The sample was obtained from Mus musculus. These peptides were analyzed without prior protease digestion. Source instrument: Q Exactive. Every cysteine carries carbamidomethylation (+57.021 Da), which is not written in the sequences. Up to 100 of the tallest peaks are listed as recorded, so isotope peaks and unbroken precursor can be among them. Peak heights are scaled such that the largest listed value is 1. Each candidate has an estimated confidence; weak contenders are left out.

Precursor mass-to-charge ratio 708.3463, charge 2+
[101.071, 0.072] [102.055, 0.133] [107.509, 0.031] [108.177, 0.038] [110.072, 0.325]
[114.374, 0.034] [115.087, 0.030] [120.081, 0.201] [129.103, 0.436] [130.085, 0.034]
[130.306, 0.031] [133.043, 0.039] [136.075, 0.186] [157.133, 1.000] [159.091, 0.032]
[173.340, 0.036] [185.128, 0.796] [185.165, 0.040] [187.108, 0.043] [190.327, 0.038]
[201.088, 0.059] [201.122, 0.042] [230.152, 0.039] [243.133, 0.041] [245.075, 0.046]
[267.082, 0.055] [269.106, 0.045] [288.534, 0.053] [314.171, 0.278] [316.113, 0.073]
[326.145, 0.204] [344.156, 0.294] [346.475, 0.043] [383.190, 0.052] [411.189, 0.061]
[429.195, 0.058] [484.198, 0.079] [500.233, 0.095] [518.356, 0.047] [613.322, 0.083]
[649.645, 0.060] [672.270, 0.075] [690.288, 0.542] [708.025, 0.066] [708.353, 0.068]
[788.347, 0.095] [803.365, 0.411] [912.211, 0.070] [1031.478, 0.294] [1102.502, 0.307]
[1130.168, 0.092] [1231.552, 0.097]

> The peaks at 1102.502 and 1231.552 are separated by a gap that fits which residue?
Gap: 129.050 | Match: glutamate (E) | Residue mass: 129.043

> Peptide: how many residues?
13 amino acid residues.

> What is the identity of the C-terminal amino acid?
S, that is, serine.

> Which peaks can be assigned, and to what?
- Imm-E, 102.055
- Imm-H, 110.072
- a2, 157.133
- b2, 185.128
- internal EA, 201.088
- internal LE, 243.133
- internal MH, 269.106
- b3, 314.171
- internal EAD, 316.113
- y3-H2O, 326.145
- y3, 344.156
- internal LEAD, 429.195
- internal TNMH, 484.198
- b5, 500.233
- b6, 613.322
- y6-H2O, 672.270
- y6, 690.288
- y7, 803.365
- y9, 1031.478
- y10, 1102.502
- y11, 1231.552

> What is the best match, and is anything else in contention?
ALEADLLTNMHTS
Estimated confidence: confident
Other possibilities: nothing close

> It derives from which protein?
Neurotensin/neuromedin N (Nts, Q9D3P9), residues 31 to 43.